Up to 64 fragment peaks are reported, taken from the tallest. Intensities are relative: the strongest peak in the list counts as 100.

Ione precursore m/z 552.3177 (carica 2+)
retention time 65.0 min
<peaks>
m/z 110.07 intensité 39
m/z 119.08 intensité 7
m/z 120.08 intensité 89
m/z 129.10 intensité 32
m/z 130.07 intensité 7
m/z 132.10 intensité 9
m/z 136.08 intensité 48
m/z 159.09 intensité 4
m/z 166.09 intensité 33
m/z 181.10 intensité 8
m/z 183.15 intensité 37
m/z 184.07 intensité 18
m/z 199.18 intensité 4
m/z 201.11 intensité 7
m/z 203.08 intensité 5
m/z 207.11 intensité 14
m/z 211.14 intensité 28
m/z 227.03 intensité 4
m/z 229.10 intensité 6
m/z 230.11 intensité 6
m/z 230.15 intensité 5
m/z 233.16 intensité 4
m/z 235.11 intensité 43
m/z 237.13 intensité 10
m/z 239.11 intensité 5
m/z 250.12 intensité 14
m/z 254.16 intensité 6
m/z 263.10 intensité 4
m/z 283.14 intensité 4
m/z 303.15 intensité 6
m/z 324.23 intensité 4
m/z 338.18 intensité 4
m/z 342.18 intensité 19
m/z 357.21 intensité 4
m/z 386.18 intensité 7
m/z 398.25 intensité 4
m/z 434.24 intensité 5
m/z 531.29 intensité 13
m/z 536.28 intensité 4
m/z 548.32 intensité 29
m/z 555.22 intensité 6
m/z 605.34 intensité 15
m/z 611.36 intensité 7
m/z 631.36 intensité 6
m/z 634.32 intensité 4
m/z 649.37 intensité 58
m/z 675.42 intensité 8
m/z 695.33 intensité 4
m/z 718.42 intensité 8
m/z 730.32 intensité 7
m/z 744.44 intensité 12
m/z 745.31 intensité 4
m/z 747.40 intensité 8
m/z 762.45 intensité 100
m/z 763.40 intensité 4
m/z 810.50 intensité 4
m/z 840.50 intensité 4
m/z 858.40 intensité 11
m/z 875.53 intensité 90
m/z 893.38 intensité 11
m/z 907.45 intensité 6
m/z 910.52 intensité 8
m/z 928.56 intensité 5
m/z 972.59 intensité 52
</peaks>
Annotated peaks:
132.10 → y1 +I
548.32 → y4 +PRY
649.37 → y5 +T
762.45 → y6 +L
875.53 → y7 +L
972.59 → y8 +P
229.10 → b2 +MP
342.18 → b3 +L
434.24 → y3-NH3
531.29 → y4-NH3
631.36 → y5-H2O
744.44 → y6-H2O
201.11 → a2
183.15 → int PL-CO
211.14 → int PL
254.16 → int PR
324.23 → int PLL
136.08 → imm Y
Likeliest peptide: MPLLTPRYI [0.99]
PTMs: none; Elemental formula: C52H86N12O12S; Calculated mass: 1102.6209 Da; Precursor error: -0.0 ppm; Matched intensity: 51%; Protein match: Kelch-like protein 12 (KLHL12, Q53G59)

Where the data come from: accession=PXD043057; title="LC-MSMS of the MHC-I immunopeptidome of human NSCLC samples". Sample organism: Homo sapiens. Proteogenomic study of the MHC class I immunopeptidome of primary non-small cell lung cancer tumors, using sample-specific RNA-seq databases to identify MHC I-associated peptides and classify them as mutated or unmutated tumor antigens. All runs are tumor samples from individual patients, some injected twice, with no treatment or control groups. The sample: material: lung tumor tissue; clinical group: non-small cell lung carcinoma; extract: MHC class I immunoprecipitation (W6/32), eluted peptides. A protease was not used on the sample before the peptides were measured. Instrument = orbitrap.